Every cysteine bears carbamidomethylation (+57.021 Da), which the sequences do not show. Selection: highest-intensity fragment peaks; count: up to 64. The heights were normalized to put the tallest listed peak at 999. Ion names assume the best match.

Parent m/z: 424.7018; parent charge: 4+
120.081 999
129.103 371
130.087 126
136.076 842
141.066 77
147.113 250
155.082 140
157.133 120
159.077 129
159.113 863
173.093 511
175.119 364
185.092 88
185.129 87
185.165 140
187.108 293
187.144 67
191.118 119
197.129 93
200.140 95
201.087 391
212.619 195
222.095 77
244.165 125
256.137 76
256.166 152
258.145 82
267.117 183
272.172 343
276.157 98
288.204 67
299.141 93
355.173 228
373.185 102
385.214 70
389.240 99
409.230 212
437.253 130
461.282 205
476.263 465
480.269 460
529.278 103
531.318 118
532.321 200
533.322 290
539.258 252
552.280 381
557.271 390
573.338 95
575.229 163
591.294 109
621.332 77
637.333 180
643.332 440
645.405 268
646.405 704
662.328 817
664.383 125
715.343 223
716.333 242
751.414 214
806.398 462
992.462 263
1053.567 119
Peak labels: 175.12 -> y1 +R, 272.17 -> y2 +P, 409.23 -> y3 +H, 480.27 -> y4 +A, 643.33 -> y5 +Y, 806.40 -> y6 +Y, 992.46 -> y8 +GE, 373.19 -> b3 +ERS, 557.27 -> b5 +PS, 355.17 -> b3-H2O, 539.26 -> b5-H2O, 529.28 -> a5, 120.08 -> imm F, 136.08 -> imm Y
Putative IDs:
* ERSPSFGEYYAHPR, probability 0.99
Molecular formula: C76H106N22O23; Monoisotopic mass: 1694.7801 Da; Precursor error: -1.2 ppm; Share of listed intensity explained: 34%; Cleavages seen: 9 of 13; Observed mass: 1694.778 Da; Order not shown by the fragments: E1-S3, P4-S5, G7-E8

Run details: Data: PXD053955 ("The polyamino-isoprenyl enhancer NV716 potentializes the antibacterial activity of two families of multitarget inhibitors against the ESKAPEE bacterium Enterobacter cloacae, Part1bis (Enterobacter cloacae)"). The sample material stems from Enterobacter cloacae. The sample: strain: ATCC 23355; material: cell lysate; extract: streptavidin enrichment of click-labelled proteins. Digestion enzyme: trypsin. Spectrometer: Q Exactive Plus. The peak lists were processed by MaxQuant, which moves fragments of known charge to their 1+ m/z.